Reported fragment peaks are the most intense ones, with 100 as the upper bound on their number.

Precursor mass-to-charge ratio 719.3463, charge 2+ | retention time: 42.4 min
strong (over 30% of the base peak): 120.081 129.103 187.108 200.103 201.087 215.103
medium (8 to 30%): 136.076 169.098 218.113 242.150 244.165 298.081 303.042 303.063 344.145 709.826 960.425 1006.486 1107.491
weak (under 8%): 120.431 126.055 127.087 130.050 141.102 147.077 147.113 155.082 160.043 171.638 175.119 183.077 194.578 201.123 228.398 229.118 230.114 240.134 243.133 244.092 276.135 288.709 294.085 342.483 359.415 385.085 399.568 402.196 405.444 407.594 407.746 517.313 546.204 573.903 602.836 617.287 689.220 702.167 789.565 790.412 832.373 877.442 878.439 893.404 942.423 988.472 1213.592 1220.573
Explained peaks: 218.11 y2 +QA, 215.10 b2 +DV, 344.15 b3 +E, 546.20 b5 +SD, 832.37 b8 +SAK, 960.43 b9 +Q, 1107.49 b10 +F, 1220.57 b11 +L, 200.10 y2-H2O, 201.09 y2-NH3, 942.42 b9-H2O, 187.11 a2, 402.20 int(DSAK), 517.31 int(KQFL), 120.08 imm(F)
Possible peptides:
- DVESDSAKQFLQA (confidence 99%)
Mods: none
Mass error: -0.2 ppm
Explained intensity: 47%
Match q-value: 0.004
Source protein: Protein disulfide-isomerase (P4HB, P07237)
Peptide ends: one end was not made by the enzyme
Order taken from the database: D1-V2, S4-D5, S6-K8, Q12-A13

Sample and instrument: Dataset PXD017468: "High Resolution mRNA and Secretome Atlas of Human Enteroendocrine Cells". In terms of species, the sample is from Homo sapiens. Sample conditions: material: organoid conditioned medium; treatment: forskolin; dose: 10 µM; time: 24 h secretion after 5 days differentiation; extract: 10 kDa filtrate, endogenous peptides. Digestion protease: trypsin. These are HCD spectra acquired on Q Exactive HF.